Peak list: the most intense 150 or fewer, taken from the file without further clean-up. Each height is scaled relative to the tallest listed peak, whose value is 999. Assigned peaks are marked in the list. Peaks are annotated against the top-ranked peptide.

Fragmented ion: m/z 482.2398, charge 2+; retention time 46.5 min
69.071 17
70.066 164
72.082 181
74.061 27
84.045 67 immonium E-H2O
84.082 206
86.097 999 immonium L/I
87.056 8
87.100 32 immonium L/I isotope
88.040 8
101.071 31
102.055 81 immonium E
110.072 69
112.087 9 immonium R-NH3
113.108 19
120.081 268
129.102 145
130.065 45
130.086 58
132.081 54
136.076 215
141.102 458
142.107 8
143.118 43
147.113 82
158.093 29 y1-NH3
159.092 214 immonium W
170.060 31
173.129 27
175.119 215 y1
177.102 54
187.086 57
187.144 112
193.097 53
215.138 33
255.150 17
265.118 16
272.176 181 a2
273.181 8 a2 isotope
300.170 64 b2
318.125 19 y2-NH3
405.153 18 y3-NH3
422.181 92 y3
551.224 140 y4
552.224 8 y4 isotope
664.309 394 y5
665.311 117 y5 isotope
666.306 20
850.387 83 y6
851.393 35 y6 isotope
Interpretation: IWLESC[+57.0215]R
Confidence in the match: 0.99
Precursor mass error: +0.7 ppm
Share of listed intensity explained: 53%
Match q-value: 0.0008
Observed mass: 962.465 Da

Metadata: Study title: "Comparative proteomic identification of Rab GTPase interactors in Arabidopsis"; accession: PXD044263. This one is from Arabidopsis thaliana. Conditions of this sample: strain: Col-0; material: roots; treatment: naphthyl acetic acid; dose: 5 µM; time: 3 days after treatment (17 days growth); medium: 0.3x Murashige and Skoog, 1% sucrose, liquid; extract: anti-GFP co-immunoprecipitation of crosslinked microsomes. Peptides were produced with trypsin as the protease. The mass spectrometer was Q Exactive.